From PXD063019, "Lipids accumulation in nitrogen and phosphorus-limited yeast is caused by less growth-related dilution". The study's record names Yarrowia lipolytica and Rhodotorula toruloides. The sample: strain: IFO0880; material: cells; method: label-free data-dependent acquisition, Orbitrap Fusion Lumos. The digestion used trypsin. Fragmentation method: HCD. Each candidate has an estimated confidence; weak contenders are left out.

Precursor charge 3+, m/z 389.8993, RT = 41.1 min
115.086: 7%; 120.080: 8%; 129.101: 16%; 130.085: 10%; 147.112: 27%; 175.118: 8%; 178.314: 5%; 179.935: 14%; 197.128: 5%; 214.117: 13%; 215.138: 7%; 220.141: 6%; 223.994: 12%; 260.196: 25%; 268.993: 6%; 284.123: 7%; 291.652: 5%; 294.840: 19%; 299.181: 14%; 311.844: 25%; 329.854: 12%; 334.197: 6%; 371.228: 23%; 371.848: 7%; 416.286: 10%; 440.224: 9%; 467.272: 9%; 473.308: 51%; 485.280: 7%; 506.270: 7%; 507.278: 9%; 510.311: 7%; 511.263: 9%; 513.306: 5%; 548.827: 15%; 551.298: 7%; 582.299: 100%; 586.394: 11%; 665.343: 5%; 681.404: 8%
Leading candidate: AARPADLGGVLK
Confidence in the match: almost certain
Mods: none; Elemental formula: C51H90N16O15; Theoretical neutral mass: 1166.6772 Da; Intensity explained: 60%; Cleavages seen: 9 of 11; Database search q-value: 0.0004
Interpreted peaks: a2 at 115.086, y1-H2O at 129.101, y1-NH3 at 130.085, y1 at 147.112, GGV internal at 214.117, y2 at 260.196, PAD internal at 284.123, b6++ at 291.652, b3 at 299.181, y4 at 416.286, RPAD internal at 440.224, b5 at 467.272, y5 at 473.308, y10++ at 513.306, y11++ at 548.827, b6 at 582.299, y6 at 586.394